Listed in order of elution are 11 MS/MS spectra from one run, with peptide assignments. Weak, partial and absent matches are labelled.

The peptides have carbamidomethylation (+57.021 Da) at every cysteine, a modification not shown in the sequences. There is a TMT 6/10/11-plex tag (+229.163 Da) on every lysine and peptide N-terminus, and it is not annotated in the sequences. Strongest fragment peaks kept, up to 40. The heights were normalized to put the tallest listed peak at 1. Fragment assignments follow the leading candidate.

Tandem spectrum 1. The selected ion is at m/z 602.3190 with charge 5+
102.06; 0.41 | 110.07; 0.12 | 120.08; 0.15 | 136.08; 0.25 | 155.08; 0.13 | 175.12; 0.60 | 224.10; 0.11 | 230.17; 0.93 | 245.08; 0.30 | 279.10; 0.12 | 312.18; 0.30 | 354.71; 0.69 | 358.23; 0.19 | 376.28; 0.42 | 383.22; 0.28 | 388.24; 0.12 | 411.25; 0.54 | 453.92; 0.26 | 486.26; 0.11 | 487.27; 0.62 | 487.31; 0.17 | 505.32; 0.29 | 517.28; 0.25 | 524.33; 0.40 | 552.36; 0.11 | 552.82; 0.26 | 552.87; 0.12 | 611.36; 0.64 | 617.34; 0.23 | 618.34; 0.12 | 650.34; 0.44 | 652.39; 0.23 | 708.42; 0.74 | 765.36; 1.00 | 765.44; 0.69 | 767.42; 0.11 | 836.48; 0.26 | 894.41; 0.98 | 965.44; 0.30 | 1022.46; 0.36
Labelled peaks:
175.12  y1 +R
312.18  y2 +H
411.25  y3 +V
524.33  y4 +I
611.36  y5 +S
708.42  y6 +P
354.71  y6^2+
765.44  y7 +G
383.22  y7^2+
836.48  y8 +A
102.06  Imm-E
110.07  Imm-H
120.08  Imm-F
136.08  Imm-Y
230.17  tag ion
Peptide: FQQMWISKQEYDEAGPSIVHR
Posterior probability: 0.85
Mods: only the fixed ones
Elemental formula: C130[13C]8H209N33[15N]2O38S
Theoretical neutral mass: 3006.5428 Da
Matched intensity: 49%
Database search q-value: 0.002
Precursor neutral mass: 3006.559 Da
Residues the ladder does not order: F1-E13

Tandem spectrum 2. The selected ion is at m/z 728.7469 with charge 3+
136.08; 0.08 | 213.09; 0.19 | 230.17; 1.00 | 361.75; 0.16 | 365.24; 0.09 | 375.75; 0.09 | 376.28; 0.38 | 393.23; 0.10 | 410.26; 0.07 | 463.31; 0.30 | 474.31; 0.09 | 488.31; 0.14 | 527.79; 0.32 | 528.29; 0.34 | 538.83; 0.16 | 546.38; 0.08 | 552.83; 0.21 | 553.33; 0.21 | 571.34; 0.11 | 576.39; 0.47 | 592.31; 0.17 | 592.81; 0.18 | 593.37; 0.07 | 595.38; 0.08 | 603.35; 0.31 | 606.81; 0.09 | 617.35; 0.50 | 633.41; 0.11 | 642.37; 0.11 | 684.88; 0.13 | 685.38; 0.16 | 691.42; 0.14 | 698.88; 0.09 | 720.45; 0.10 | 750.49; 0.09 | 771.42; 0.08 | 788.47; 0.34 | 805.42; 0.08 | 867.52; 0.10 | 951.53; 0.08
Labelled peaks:
376.28  y1 +K
463.31  y2 +S
576.39  y3 +L
691.42  y4 +D
788.47  y5 +P
951.53  y6 +Y
393.23  b1 +Y
750.49  b2 +K
375.75  b2^2+
488.31  b4^2+ +PQ
552.83  b5^2+ +E
617.35  b6^2+ +E
698.88  b7^2+ +Y
365.24  a1
213.09  internal-PD
136.08  Imm-Y
230.17  tag ion
553.33  b5^2+ iso1
Peptide: YKPQEEYPDLSK
Posterior probability: 0.99
Mods: only the fixed ones
Elemental formula: C92[13C]12H161N18[15N]3O29
Theoretical neutral mass: 2183.2083 Da
Matched intensity: 59%
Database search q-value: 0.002
Taxon: Mus musculus
Precursor neutral mass: 2183.219 Da
Residues the ladder does not order: P3-Q4

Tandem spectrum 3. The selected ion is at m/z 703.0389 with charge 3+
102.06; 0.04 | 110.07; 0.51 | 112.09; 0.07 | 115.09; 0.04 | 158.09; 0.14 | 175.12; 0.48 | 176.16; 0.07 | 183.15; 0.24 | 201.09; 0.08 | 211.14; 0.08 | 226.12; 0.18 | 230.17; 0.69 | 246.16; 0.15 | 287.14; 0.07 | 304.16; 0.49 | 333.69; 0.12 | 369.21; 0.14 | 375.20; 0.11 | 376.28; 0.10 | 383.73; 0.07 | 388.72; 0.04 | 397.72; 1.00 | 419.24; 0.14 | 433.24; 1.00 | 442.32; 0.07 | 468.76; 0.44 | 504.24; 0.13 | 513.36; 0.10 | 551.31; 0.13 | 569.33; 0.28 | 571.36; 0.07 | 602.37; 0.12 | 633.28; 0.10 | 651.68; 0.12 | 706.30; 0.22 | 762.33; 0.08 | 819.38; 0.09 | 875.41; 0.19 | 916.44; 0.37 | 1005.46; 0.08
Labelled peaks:
175.12  y1 +R
246.16  y2 +A
375.20  y3 +E
706.30  y6 +SED
819.38  y7 +L
916.44  y8 +P
569.33  b3 +H[Oxidation]VS
333.69  b4^2+ +P
369.21  b5^2+ +A
397.72  b6^2+ +G
433.24  b7^2+ +A
468.76  b8^2+ +A
158.09  y1-17
551.31  b3-18
388.72  b6-18^2+
183.15  internal-PL-28
201.09  internal-EA
211.14  internal-PL
226.12  internal-PAG
102.06  Imm-E
110.07  Imm-H
112.09  Imm-R-17
230.17  tag ion
Peptide: H[Oxidation]VSPAGAAVGVPLSEDEAR
Posterior probability: 0.70
Precursor neutral mass: 2106.095 Da

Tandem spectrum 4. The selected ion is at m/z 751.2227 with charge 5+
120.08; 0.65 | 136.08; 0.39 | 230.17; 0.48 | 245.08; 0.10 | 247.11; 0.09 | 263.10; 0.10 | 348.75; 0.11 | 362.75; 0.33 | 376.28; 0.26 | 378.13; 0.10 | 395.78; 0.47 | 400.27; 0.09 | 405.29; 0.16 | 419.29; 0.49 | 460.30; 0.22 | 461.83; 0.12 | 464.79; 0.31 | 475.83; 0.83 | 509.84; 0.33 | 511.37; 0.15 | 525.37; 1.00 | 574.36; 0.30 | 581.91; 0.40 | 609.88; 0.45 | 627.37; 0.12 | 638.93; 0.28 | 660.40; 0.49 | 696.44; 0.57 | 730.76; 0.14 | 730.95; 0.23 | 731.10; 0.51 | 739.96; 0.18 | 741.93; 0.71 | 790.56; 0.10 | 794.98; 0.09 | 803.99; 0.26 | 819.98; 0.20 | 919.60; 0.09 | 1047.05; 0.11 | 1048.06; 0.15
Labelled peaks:
376.28  y1 +K
790.56  y3 +GK
395.78  y3^2+
919.60  y4 +E
460.30  y4^2+
509.84  y5^2+ +V
574.36  y6^2+ +E
609.88  y7^2+ +A
660.40  y8^2+ +T
741.93  y9^2+ +Y
819.98  y11^2+ +GV
362.75  b2^2+ +KH
419.29  b3^2+ +I
475.83  b4^2+ +L
525.37  b5^2+ +V
581.91  b6^2+ +I
638.93  b7^2+ +N
696.44  b8^2+ +D
739.96  b9^2+ +S
803.99  b10^2+ +Q
730.95  b9-18^2+
794.98  b10-18^2+
1048.06  b14-18^2+
245.08  internal-DE
263.10  internal-FD
378.13  internal-FDD
120.08  Imm-F
136.08  Imm-Y
230.17  tag ion
Peptide: KHILVINDSQFDDEGVYTAEVEGKK via the M+1 peak
Posterior probability: 0.99
Mods: only the fixed ones
Elemental formula: C157[13C]16H276N36[15N]4O51
Theoretical neutral mass: 3750.0651 Da
Matched intensity: 84%
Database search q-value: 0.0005
Taxon: Mus musculus
Precursor neutral mass: 3751.077 Da (M+1 peak)
Residues the ladder does not order: K1-H2, F11-E14, G15-V16, G23-K24

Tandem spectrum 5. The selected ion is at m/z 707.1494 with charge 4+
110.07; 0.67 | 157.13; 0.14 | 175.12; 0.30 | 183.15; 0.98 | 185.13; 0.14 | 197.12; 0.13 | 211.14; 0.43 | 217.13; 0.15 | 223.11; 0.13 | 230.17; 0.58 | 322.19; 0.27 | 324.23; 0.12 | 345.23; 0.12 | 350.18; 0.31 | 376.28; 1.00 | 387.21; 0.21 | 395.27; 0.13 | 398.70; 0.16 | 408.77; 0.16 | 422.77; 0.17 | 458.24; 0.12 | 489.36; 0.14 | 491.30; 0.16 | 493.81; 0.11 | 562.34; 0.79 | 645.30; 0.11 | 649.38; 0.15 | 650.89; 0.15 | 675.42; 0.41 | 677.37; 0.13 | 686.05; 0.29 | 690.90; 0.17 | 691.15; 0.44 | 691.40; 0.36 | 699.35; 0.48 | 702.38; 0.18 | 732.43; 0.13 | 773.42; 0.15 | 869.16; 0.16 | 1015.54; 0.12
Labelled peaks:
376.28  y1 +K
489.36  y2 +I
422.77  b3^2+ +KQE
493.81  b5^2+ +AA
691.15  prec-64^4+
230.17  tag ion
691.40  prec-64^4+ iso1
Peptide: KQEAAIM[Oxidation]DYN[Deamidated]RDIAEIIK
Posterior probability: 0.40
Other possibilities: KQEAAIM[Oxidation]DYNRDIAEIIK via the M+1 peak (prob. 0.15)
Precursor neutral mass: 2824.568 Da

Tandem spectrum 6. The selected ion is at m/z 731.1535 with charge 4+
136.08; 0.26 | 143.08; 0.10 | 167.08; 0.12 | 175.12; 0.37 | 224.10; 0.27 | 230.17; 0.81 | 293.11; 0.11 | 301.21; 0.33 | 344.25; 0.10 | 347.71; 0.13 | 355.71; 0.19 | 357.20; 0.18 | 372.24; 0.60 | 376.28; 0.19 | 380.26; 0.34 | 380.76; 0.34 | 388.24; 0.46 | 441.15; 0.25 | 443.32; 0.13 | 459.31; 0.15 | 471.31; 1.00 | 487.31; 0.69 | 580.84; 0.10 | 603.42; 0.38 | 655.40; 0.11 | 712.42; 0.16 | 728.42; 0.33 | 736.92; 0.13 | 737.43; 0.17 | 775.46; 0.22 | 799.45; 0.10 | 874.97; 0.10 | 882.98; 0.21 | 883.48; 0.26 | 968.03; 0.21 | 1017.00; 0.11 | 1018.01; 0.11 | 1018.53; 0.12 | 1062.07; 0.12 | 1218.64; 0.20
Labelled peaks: none made
Peptide: no reliable match
Precursor neutral mass: 2920.585 Da

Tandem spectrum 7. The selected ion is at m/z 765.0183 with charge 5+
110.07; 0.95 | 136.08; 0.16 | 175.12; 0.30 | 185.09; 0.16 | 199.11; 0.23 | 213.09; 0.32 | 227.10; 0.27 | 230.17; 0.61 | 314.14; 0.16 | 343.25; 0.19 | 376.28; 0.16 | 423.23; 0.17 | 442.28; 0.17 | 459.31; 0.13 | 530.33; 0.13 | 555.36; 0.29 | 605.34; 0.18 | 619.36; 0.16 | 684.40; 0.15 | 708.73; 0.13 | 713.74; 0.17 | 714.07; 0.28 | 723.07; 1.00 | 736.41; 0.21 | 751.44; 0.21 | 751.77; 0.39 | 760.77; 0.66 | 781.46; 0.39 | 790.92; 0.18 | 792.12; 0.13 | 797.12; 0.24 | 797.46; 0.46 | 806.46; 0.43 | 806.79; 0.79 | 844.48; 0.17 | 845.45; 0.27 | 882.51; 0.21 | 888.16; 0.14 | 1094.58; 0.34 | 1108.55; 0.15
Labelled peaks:
175.12  y1 +R
619.36  y5
845.45  y7 +PE
423.23  y7^2+
343.25  b1 +L
736.41  b4 +YTE
1108.55  b7 +AWD
790.92  b9^2+ +KD
723.07  b12^3+ +KTQ
760.77  b13^3+ +I
806.46  b14^3+ +H
442.28  y4-64
555.36  y5-64
684.40  y6-64
781.46  y7-64
882.51  y8-64
1094.58  y10-64
185.09  internal-PD-28
199.11  internal-TP
213.09  internal-PD
227.10  internal-PE
314.14  internal-PDT
459.31  internal-KT
110.07  Imm-H
136.08  Imm-Y
230.17  tag ion
806.79  b14^3+ iso1
Peptide: LYTEAWDKDKTQIHIMPDTPEIM[Oxidation]LAR via the M+2 peak
Posterior probability: 0.80
Precursor neutral mass: 3820.055 Da (M+2 peak)

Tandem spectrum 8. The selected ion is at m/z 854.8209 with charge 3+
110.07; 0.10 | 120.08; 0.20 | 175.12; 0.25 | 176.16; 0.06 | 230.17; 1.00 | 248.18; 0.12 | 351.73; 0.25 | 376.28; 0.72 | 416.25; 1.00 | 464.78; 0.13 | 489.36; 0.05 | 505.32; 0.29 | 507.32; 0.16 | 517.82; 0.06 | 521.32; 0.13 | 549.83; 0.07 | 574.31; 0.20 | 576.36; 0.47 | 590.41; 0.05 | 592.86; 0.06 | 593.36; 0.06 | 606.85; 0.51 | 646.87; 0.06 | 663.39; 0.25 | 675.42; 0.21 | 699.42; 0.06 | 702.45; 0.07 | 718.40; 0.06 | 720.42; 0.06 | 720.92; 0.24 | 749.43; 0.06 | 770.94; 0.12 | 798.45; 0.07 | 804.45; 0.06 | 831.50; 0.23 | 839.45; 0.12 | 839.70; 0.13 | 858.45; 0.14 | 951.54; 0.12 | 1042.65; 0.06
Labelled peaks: none made
Peptide: unknown
Precursor neutral mass: 2561.441 Da

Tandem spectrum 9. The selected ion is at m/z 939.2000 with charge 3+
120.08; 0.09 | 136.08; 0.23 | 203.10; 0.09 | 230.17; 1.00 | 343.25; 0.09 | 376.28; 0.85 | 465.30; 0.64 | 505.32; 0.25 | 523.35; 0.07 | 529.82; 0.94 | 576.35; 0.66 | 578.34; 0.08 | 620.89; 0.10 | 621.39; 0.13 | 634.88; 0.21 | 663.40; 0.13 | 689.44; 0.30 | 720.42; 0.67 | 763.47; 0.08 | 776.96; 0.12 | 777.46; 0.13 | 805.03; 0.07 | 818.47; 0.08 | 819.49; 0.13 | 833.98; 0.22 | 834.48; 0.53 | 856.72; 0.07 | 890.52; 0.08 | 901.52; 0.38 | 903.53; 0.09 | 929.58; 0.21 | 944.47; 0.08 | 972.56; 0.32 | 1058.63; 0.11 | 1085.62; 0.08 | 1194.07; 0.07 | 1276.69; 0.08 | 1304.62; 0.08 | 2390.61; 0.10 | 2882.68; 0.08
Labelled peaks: none made
Peptide: no reliable match
Precursor neutral mass: 2814.578 Da

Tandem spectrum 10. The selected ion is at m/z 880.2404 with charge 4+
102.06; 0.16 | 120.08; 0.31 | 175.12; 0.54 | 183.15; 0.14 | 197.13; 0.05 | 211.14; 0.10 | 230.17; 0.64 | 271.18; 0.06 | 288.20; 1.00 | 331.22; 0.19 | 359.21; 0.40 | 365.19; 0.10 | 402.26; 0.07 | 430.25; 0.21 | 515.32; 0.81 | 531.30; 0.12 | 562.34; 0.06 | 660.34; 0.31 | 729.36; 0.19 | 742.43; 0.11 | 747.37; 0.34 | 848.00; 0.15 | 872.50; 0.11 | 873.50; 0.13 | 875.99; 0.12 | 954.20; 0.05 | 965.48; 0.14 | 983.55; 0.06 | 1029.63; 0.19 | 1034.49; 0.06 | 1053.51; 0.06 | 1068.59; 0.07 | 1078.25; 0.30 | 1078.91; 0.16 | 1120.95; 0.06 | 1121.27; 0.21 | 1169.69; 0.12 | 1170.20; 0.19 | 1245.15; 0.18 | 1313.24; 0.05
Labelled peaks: none made
Peptide: unidentified
Precursor neutral mass: 3516.932 Da

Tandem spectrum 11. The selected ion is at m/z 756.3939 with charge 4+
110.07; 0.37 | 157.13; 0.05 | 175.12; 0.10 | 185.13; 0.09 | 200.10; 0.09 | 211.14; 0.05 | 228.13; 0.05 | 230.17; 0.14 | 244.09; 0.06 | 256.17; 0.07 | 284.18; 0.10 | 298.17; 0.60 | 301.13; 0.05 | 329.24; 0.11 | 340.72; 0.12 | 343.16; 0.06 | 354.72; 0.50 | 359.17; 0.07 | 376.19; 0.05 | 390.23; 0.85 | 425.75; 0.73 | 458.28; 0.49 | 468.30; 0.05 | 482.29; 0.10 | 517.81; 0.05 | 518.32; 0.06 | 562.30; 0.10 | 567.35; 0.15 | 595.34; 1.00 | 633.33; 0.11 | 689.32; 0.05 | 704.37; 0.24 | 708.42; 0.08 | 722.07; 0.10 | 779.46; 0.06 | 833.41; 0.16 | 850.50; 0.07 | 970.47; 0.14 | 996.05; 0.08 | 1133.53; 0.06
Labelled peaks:
175.12  y1 +R
329.24  b1 +V
458.28  b2 +E
595.34  b3 +H
298.17  b3^2+
708.42  b4 +L
354.72  b4^2+
359.17  y3-18
567.35  a3
211.14  internal-LP
110.07  Imm-H
230.17  tag ion
Peptide: VEHLPLLTIEPPSDSSVELSDRSDR via the M+2 peak
Posterior probability: 0.55
Precursor neutral mass: 3021.546 Da (M+2 peak)

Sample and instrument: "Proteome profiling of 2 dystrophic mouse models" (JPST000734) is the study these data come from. The specimen is from Mus musculus. Experimental condition: strain: C57BL/6 background; material: tibialis anterior muscle; health: mixed: healthy and Duchenne muscular dystrophy models; time: 80 weeks of age; multiplexed genotypes: wild type, mdx, mdx52 (3 mice each); fraction: IEF fraction 69. The protein sample was treated with trypsin for digestion. Mass spectrometer Q Exactive, fragmentation HCD.